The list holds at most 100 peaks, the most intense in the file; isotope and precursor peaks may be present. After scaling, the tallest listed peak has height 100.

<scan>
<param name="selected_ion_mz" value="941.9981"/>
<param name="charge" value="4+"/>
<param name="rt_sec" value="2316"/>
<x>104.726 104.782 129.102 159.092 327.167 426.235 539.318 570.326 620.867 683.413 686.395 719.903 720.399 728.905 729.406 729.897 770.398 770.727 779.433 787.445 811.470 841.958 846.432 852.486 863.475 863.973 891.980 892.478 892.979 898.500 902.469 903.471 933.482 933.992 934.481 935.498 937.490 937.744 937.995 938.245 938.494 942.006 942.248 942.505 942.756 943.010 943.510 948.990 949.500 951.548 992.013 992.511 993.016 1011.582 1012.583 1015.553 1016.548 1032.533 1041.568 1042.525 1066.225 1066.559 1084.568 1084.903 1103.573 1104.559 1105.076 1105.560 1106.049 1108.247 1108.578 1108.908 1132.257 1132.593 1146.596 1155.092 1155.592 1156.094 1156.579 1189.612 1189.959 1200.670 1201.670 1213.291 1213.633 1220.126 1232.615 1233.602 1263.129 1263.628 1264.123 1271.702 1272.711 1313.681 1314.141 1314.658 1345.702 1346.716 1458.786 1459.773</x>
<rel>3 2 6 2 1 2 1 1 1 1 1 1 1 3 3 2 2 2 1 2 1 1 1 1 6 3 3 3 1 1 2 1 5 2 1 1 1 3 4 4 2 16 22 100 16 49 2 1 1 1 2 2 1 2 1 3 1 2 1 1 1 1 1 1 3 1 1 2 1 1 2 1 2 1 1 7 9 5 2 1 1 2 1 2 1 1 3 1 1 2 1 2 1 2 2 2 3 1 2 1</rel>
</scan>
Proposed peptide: KAEQLLQSLKTSEPEWNPEWVAGKLDTAAQLQR, 99%
Molecular formula: C167H266N46O53 | Monoisotopic mass: 3763.9533 Da | Intensity explained: 24% | Bonds covered: 17 of 32 | Protein match: DUF4398 domain-containing protein (Amuc_1904, B2UNK2) | Position in protein: 56-88 | Measured neutral mass: 3763.963 Da | Order not shown by the fragments: K1-Q4, K10-T11, S12-E13, P14-E15, P18-V21, G23-K24, A28-R33
Labelled peaks: 159.092 = imm W, 570.326 = b5, 620.867 = b11++, 683.413 = b6, 686.395 = y6, 719.903 = b13-H2O++, 720.399 = b13-NH3++, 728.905 = b13++, 729.406 = b13++ isotope, 770.398 = y20+++, 770.727 = y20+++ isotope, 787.445 = y7, 811.470 = b7, 841.958 = b15++, 891.980 = y16++, 892.478 = y16++ isotope, 892.979 = y16++ 2nd isotope, 898.500 = b8, 902.469 = y8, 903.471 = y8 isotope, 937.490 = prec-H2O++++, 937.744 = prec-NH3++++, 937.995 = prec-NH3++++ isotope, 938.245 = prec-NH3++++ 2nd isotope, 938.494 = prec-NH3++++ 3rd isotope, 948.990 = y17++, 949.500 = y17++ isotope, 992.013 = b17++, 992.511 = b17++ isotope, 993.016 = b17++ 2nd isotope, 1011.582 = b9, 1012.583 = b9 isotope, 1015.553 = y9, 1016.548 = y9 isotope, 1103.573 = y29+++, 1155.092 = y20++, 1155.592 = y20++ isotope, 1156.094 = y20++ 2nd isotope, 1200.670 = y11, 1201.670 = y11 isotope, 1263.129 = y22++, 1263.628 = y22++ isotope, 1264.123 = y22++ 2nd isotope, 1271.702 = y12, 1272.711 = y12 isotope

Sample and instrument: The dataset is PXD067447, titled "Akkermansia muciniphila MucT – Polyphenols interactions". The material is from Akkermansia muciniphila ATCC BAA-835. The sample: strain: MucT (ATCC BAA-835); material: cells; medium: basal medium; treatment: vehicle control; time: 21 h. Enzyme used for proteolysis: trypsin. Mass spectrometer Orbitrap Exploris 480, fragmentation HCD.